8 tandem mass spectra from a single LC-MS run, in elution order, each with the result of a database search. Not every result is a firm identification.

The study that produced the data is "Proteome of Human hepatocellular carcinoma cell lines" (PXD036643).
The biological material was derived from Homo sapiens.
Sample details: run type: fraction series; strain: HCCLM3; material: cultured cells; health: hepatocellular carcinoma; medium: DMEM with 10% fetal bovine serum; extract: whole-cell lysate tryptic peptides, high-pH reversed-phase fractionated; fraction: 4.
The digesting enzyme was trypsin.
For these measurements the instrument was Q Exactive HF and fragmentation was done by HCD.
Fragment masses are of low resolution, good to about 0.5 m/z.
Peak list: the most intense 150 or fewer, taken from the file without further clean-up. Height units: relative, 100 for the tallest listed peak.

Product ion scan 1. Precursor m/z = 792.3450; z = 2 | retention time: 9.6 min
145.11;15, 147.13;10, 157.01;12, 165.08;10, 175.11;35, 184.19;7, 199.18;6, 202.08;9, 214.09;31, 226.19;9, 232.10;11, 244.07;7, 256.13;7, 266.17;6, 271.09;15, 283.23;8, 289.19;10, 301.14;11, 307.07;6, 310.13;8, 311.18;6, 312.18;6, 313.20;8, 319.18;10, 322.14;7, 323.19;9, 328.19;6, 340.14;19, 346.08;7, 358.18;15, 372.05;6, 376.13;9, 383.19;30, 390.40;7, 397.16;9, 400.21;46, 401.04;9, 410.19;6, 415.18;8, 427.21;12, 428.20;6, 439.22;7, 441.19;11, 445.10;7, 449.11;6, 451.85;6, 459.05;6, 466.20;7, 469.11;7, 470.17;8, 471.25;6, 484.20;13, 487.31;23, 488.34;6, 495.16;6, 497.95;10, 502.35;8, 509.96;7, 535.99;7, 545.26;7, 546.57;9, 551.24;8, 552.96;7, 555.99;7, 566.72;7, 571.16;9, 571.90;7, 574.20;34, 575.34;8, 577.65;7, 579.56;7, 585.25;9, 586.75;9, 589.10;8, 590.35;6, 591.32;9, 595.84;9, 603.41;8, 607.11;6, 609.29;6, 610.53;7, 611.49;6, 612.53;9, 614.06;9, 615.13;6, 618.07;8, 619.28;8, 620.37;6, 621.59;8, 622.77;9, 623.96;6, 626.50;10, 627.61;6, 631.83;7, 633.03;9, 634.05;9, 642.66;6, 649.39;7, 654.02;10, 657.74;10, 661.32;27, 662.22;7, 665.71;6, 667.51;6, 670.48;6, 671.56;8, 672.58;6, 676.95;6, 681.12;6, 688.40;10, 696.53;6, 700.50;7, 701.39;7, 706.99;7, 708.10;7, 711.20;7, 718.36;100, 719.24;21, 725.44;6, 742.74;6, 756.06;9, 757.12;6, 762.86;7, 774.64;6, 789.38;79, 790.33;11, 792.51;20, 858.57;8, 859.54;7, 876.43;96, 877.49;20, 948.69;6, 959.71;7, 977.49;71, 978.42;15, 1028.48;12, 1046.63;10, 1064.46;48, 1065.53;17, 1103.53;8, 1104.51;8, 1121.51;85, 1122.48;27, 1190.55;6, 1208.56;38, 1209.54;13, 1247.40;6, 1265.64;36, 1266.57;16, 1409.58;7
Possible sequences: {"SSGSGSGSTSAGSSSPGAR": 0.99}
PTMs: none
Calculated monoisotopic mass: 1582.6819 Da
Error: -4.1 ppm
Intensity explained: 54%
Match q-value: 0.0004
Neutral mass: 1582.675 Da
Peptide ends: one end was not made by the enzyme
Order not shown by the fragments: S1-G3, P16-R19
Peak identities: 147.13 a(2), 157.01 b(2)-H2O, 175.11 y(1) or b(2), 214.09 b(3)-H2O, 232.10 b(3), 301.14 b(4)-H2O, 319.18 b(4), 358.18 b(5)-H2O, 376.13 b(5), 383.19 y(4)-NH3, 400.21 y(4), 401.04 y(4) isotope, 445.10 b(6)-H2O, 487.31 y(5), 488.34 y(5) isotope, 574.20 y(6), 575.34 y(6) isotope, 661.32 y(7), 662.22 y(7) isotope, 718.36 y(8), 719.24 y(8) isotope, 789.38 y(9), 790.33 y(9) isotope, 876.43 y(10), 877.49 y(10) isotope, 977.49 y(11), 978.42 y(11) isotope, 1064.46 y(12), 1065.53 y(12) isotope, 1103.53 y(13)-H2O, 1121.51 y(13), 1122.48 y(13) isotope, 1190.55 y(14)-H2O, 1208.56 y(14), 1209.54 y(14) isotope, 1265.64 y(15), 1266.57 y(15) isotope

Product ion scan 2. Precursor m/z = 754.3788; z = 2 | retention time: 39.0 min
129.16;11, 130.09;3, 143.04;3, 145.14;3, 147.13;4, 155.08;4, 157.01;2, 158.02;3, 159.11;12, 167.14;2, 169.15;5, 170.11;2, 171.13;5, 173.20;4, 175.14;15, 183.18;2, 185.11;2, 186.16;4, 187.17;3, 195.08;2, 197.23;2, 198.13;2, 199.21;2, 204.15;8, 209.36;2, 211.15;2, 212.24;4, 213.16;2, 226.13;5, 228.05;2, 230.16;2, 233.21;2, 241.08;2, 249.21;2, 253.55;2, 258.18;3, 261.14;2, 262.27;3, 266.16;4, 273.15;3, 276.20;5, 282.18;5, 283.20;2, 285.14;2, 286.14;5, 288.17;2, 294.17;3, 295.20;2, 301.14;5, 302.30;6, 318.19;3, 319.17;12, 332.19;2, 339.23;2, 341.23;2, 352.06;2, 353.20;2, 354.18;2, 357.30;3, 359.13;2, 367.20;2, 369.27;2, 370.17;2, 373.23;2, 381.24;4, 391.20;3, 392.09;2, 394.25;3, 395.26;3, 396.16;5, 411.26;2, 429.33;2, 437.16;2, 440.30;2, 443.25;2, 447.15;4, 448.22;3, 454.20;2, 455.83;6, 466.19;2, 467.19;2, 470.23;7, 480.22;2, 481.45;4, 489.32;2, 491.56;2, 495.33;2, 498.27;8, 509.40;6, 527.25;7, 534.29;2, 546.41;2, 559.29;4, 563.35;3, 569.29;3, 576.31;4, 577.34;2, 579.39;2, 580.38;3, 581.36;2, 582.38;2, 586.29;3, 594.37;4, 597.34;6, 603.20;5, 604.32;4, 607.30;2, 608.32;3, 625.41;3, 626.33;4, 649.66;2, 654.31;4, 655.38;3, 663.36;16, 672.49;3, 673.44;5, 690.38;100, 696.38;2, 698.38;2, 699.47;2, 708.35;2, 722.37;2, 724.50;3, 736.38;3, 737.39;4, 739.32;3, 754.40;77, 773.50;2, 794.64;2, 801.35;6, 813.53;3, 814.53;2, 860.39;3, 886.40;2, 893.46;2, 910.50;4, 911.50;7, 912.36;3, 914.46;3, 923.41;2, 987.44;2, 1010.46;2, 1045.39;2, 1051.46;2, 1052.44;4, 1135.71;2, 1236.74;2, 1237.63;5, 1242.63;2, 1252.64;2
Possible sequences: {"DSTGHVGFIFKN(deam)GK": 0.99}
PTMs: deamidation on N12
Calculated monoisotopic mass: 1506.7467 Da
Error: -2.4 ppm
Intensity explained: 33%
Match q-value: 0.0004
Neutral mass: 1506.743 Da
Order not shown by the fragments: D1-H5, F10-K11
Peak identities: 129.16 y(1)-H2O, 147.13 y(1), 175.14 a(2), 186.16 y(2)-H2O, 204.15 y(2), 276.20 a(3), 286.14 b(3)-H2O, 301.14 y(3)-H2O, 319.17 y(3), 470.23 a(5), 480.22 b(5)-H2O, 498.27 b(5), 569.29 a(6), 576.31 y(5)-H2O, 594.37 y(5), 597.34 b(6), 654.31 b(7), 690.38 y(6)-NH3, 801.35 b(8), 911.50 y(8), 912.36 y(8) isotope, 914.46 b(9)

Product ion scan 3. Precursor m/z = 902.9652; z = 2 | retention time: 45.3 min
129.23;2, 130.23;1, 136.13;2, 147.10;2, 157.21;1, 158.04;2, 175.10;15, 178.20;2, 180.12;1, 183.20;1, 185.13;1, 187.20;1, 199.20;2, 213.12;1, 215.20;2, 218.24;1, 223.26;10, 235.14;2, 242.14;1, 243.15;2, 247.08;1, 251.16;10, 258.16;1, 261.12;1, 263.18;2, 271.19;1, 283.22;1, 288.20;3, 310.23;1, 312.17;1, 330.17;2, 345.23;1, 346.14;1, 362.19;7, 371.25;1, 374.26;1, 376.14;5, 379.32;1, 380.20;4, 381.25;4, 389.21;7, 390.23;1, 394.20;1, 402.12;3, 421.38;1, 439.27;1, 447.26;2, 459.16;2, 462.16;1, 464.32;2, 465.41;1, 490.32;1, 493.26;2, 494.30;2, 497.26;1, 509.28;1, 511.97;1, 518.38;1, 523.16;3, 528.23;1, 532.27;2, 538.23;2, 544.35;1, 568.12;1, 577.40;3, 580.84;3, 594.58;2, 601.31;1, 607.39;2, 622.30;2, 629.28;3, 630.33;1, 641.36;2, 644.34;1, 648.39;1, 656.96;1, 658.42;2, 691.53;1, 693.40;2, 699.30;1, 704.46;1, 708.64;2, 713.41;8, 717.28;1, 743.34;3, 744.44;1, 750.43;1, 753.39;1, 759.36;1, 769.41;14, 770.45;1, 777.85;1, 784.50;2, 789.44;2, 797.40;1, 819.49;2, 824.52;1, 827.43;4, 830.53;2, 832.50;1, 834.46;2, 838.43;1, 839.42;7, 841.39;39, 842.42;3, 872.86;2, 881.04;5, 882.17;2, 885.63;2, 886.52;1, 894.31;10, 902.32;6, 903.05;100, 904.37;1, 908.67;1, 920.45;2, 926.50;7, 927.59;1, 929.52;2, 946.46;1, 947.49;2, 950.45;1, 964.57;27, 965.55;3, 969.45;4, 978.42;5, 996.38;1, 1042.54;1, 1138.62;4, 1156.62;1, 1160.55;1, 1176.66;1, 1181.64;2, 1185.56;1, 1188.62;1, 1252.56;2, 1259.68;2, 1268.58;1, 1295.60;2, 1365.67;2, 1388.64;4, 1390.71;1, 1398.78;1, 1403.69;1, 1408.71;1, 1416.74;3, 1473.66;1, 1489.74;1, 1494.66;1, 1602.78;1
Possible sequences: {"HLEINPDHPIVETLR with a sodium ion in place of a proton (+21.982 Da); the site is not settled": 0.90}
Neutral mass: 1803.916 Da
Peak identities: 158.04 y(1)-NH3, 175.10 y(1), 223.26 a(2), 251.16 b(2), 271.19 y(2)-NH3, 288.20 y(2), 362.19 b(3)-H2O, 371.25 y(3)-H2O, 380.20 b(3), 389.21 y(3), 390.23 y(3) isotope, 493.26 b(4), 518.38 y(4), 607.39 b(5), 827.43 y(7), 841.39 b(7), 842.42 b(7) isotope, 947.49 y(8)-NH3, 964.57 y(8), 965.55 y(8) isotope, 978.42 b(8), 1188.62 b(10), 1295.60 y(11)-NH3, 1388.64 a(12), 1408.71 y(12)-NH3, 1416.74 b(12)

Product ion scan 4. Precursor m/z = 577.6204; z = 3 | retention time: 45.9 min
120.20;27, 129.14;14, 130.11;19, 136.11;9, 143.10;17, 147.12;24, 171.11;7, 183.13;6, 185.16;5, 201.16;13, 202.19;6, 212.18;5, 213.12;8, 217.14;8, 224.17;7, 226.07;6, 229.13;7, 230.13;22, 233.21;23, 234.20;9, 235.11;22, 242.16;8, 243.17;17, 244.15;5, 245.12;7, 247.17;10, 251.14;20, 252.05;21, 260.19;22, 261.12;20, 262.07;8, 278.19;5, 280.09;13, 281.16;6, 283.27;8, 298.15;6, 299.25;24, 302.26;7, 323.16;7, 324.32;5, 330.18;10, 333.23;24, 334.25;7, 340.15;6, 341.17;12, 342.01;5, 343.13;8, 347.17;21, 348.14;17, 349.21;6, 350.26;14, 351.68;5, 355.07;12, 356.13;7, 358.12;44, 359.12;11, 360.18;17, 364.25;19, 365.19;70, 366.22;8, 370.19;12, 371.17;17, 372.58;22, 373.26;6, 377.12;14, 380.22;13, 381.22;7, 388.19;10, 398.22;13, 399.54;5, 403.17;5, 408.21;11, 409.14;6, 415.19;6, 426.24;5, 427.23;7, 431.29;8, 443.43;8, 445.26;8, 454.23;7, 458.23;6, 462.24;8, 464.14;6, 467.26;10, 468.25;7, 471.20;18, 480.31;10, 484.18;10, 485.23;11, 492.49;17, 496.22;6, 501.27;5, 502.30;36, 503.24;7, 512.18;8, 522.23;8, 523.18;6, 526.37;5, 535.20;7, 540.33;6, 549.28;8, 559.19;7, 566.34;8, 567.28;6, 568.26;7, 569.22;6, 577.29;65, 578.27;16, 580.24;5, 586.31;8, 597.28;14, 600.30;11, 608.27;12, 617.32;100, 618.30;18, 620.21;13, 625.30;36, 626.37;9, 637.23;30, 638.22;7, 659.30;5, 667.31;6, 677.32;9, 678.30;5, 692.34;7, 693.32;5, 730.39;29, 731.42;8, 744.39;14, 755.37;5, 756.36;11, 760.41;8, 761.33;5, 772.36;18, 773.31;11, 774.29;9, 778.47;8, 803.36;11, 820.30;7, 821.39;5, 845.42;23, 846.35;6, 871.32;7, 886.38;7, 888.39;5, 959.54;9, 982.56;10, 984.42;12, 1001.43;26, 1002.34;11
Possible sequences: {"LNHPYFNDLDNQIK": 0.98}
PTMs: none
Calculated monoisotopic mass: 1729.8424 Da
Error: -1.7 ppm
Intensity explained: 36%
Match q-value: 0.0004
Neutral mass: 1729.839 Da
Peptide ends: one end was not made by the enzyme
Order not shown by the fragments: L1-H3
Peak identities: 120.20 imm F, 129.14 y(1)-H2O, 130.11 y(1)-NH3, 136.11 imm Y, 147.12 y(1), 242.16 y(2)-H2O, 243.17 y(2)-NH3, 260.19 y(2), 347.17 b(3)-H2O, 365.19 b(3), 366.22 b(3) isotope, 388.19 y(3), 445.26 b(4)-NH3, 462.24 b(4), 480.31 y(8)++, 485.23 y(4)-NH3, 502.30 y(4), 503.24 y(4) isotope, 597.28 a(5), 600.30 y(5)-NH3, 608.27 b(5)-NH3, 617.32 y(5), 618.30 y(5) isotope, 625.30 b(5), 626.37 b(5) isotope, 730.39 y(6), 731.42 y(6) isotope, 755.37 b(6)-NH3, 772.36 b(6), 773.31 b(6) isotope, 845.42 y(7), 846.35 y(7) isotope, 886.38 b(7), 959.54 y(8), 1001.43 b(8), 1002.34 b(8) isotope

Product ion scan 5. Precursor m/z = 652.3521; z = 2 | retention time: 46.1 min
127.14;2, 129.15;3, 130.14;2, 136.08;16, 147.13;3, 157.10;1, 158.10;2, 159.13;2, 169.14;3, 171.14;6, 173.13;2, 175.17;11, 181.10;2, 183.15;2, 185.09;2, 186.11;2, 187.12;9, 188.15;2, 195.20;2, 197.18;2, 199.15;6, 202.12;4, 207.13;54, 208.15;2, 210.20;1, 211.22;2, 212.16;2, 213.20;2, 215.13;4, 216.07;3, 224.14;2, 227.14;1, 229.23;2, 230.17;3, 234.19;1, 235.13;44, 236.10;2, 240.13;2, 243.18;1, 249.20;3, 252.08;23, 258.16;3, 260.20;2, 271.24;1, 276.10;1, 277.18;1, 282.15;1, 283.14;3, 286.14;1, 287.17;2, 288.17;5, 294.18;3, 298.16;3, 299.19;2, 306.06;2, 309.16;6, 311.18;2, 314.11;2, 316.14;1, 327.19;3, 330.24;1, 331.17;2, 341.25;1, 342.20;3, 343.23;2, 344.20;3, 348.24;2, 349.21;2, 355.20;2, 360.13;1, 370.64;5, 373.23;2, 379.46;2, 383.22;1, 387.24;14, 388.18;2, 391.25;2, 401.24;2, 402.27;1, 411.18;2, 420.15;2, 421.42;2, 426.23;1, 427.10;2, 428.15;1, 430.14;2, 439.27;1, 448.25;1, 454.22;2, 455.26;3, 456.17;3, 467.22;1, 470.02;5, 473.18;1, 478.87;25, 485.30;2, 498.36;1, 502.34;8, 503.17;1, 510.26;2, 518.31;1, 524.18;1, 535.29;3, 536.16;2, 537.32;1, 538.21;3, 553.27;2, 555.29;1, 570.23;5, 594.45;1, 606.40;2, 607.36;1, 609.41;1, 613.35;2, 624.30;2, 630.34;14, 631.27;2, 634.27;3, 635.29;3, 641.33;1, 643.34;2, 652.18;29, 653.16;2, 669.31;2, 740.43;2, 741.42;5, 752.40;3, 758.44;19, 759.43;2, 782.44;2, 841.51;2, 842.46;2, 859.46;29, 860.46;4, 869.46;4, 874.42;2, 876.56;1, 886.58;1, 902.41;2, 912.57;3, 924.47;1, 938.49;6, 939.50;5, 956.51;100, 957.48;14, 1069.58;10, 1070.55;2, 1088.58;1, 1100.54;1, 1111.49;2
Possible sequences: {"AYLPTQQDVLR": 0.99}
PTMs: none
Calculated monoisotopic mass: 1302.6932 Da
Error: -2.7 ppm
Intensity explained: 56%
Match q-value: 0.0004
Neutral mass: 1302.690 Da
Peptide ends: one end was not made by the enzyme
Order not shown by the fragments: A1-Y2
Peak identities: 136.08 imm Y, 158.10 y(1)-NH3, 175.17 y(1), 207.13 a(2), 235.13 b(2), 288.17 y(2), 387.24 y(3), 388.18 y(3) isotope, 478.87 y(8)++, 502.34 y(4), 503.17 y(4) isotope, 535.29 y(9)++, 613.35 y(5)-NH3, 630.34 y(5), 631.27 y(5) isotope, 740.43 y(6)-H2O, 741.42 y(6)-NH3, 758.44 y(6), 759.43 y(6) isotope, 842.46 y(7)-NH3, 859.46 y(7), 860.46 y(7) isotope, 938.49 y(8)-H2O, 956.51 y(8), 957.48 y(8) isotope, 1069.58 y(9), 1070.55 y(9) isotope

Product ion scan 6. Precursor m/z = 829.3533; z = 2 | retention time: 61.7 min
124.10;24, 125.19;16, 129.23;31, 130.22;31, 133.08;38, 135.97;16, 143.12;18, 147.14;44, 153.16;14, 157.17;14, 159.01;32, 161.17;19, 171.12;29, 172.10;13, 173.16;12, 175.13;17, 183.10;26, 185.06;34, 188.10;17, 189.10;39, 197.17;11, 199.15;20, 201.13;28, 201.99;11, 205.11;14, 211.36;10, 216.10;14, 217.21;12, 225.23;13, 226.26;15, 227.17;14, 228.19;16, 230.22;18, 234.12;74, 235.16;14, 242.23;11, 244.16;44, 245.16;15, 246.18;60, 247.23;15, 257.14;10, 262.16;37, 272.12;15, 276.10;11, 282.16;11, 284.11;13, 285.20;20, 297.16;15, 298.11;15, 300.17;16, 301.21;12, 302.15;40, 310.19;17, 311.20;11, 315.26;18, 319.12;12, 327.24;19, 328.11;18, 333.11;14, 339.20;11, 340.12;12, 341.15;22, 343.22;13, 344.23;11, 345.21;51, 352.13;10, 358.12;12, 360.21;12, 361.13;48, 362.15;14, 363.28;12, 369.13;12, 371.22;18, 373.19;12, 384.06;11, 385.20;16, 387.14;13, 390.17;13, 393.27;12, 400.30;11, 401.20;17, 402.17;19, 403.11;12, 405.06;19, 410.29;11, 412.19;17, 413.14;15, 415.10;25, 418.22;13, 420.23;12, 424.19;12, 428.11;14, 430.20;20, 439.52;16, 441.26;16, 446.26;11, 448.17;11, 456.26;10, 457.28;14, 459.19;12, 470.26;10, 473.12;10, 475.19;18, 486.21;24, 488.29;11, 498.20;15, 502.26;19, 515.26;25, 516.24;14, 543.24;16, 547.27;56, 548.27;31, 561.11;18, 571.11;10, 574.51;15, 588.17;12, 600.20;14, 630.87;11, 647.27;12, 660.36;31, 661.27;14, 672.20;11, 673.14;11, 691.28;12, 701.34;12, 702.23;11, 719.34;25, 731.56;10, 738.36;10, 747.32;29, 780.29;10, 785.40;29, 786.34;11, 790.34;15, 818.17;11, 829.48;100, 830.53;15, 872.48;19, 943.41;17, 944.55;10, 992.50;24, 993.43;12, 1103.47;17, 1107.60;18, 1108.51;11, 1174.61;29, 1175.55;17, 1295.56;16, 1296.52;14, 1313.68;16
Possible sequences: {"C(cam)TTGMDGGMSIWDVK": 0.99}
PTMs: carbamidomethylation on C1
Calculated monoisotopic mass: 1656.6946 Da
Error: -1.5 ppm
Intensity explained: 26%
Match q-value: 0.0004
Neutral mass: 1656.692 Da
Peptide ends: one end was not made by the enzyme
Order not shown by the fragments: C1-T2
Peak identities: 133.08 a(1), 147.14 y(1), 159.01 imm W, 228.19 y(2)-H2O, 234.12 a(2), 244.16 b(2)-H2O, 246.18 y(2), 262.16 b(2), 343.22 y(3)-H2O, 345.21 b(3)-H2O, 361.13 y(3), 362.15 y(3) isotope, 402.17 b(4)-H2O, 420.23 b(4), 547.27 y(4), 660.36 y(5), 661.27 y(5) isotope, 747.32 y(6), 780.29 b(8), 992.50 y(9), 993.43 y(9) isotope, 1107.60 y(10), 1108.51 y(10) isotope, 1295.56 y(12), 1296.52 y(12) isotope

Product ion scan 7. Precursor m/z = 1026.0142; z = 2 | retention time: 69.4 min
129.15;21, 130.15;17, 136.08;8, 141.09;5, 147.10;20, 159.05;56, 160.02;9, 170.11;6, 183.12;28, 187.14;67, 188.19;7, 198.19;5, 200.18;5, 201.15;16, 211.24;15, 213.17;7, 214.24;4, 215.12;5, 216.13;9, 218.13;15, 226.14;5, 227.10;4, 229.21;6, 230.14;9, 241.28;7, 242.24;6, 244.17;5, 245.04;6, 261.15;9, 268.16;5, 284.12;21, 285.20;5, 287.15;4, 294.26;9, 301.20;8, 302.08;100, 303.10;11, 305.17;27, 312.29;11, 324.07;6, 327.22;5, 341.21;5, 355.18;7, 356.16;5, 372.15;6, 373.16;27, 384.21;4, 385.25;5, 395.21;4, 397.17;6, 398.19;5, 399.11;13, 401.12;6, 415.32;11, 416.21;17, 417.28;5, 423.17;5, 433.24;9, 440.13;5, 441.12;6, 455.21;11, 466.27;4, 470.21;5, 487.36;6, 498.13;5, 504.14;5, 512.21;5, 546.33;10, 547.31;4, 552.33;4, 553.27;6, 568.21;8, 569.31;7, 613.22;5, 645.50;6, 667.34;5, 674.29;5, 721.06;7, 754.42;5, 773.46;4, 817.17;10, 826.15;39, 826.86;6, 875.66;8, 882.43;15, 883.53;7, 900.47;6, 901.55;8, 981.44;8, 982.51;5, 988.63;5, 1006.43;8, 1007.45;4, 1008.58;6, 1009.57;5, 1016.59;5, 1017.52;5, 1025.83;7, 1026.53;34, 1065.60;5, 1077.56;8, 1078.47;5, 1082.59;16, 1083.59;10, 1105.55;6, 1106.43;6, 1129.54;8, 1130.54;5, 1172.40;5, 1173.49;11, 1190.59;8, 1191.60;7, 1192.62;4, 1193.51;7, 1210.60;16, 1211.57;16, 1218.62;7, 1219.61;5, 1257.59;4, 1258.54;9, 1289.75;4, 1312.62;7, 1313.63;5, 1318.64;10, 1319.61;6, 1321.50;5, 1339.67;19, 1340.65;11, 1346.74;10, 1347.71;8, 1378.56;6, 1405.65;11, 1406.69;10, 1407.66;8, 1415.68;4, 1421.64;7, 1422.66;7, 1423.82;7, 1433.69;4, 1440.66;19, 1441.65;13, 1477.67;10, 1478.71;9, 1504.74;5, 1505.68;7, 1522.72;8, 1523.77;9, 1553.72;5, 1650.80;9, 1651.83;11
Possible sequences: none found
Neutral mass: 2050.014 Da

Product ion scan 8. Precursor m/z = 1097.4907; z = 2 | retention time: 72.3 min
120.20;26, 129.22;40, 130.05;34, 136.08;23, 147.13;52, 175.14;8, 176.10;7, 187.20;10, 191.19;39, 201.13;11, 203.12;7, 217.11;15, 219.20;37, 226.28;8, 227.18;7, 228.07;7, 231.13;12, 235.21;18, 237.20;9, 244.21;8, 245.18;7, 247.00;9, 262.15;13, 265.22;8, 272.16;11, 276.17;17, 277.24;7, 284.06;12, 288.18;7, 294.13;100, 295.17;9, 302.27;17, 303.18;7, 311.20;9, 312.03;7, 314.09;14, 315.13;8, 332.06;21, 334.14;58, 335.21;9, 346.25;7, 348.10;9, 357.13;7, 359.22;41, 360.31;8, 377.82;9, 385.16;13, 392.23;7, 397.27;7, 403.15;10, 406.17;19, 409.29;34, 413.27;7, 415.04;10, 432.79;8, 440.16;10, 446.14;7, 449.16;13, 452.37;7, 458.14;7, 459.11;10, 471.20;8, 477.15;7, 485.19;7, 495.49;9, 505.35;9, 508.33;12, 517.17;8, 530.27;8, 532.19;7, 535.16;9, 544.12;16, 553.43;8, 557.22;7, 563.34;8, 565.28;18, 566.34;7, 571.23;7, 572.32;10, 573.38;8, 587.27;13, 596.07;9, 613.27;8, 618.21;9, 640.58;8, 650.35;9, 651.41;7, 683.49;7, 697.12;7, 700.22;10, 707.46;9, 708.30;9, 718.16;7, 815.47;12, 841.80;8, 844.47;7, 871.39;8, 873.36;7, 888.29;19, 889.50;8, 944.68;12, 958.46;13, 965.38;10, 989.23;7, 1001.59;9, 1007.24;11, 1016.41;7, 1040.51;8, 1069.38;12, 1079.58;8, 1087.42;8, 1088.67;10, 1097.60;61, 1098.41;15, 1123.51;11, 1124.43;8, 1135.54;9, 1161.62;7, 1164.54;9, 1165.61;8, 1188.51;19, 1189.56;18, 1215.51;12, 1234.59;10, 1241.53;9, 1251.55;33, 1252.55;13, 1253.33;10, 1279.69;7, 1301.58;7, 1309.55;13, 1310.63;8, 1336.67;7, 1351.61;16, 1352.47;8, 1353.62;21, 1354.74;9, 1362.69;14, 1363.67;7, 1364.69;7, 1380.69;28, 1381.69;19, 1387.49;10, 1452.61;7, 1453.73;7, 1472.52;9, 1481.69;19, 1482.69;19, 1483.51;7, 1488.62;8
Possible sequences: {"FADDTYTESYISTIGVDFK, carrying a sodium ion in place of a proton (+21.982 Da) at an undetermined site": 0.90}
Neutral mass: 2192.967 Da
Peak identities: 129.22 y(1)-H2O, 136.08 imm Y, 147.13 y(1), 191.19 a(2), 201.13 b(2)-H2O, 219.20 b(2), 276.17 y(2)-H2O, 294.13 y(2), 334.14 b(3), 449.16 b(4), 530.27 y(4), 532.19 b(5)-H2O, 587.27 y(5), 700.22 y(6), 871.39 y(8)-NH3, 873.36 y(15)++, 888.29 y(8), 1001.59 y(9), 1088.67 prec-H2O++, 1164.54 y(10), 1165.61 y(10) isotope, 1234.59 y(11)-NH3, 1251.55 y(11), 1252.55 y(11) isotope, 1362.69 y(12)-H2O, 1380.69 y(12), 1381.69 y(12) isotope, 1481.69 y(13), 1482.69 y(13) isotope